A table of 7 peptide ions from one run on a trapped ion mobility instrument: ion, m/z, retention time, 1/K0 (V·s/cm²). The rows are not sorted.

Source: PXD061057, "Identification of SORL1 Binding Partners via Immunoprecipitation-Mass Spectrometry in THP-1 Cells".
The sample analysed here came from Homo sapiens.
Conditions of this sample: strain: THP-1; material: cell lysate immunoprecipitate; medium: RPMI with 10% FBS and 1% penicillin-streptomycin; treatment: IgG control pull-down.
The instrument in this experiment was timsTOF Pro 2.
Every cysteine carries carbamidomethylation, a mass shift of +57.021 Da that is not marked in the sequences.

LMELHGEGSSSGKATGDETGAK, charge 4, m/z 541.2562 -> 1/K0 0.880, RT 9.8 min
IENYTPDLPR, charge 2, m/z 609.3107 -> 1/K0 0.879, RT 31.9 min
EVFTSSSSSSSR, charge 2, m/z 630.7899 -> 1/K0 0.896, RT 7.6 min
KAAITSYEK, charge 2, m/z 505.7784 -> 1/K0 0.845, RT 6.6 min
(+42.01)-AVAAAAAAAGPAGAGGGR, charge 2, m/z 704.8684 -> 1/K0 1.021, RT 23.0 min
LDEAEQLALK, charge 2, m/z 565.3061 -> 1/K0 0.872, RT 17.7 min
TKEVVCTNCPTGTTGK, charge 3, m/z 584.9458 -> 1/K0 0.798, RT 7.9 min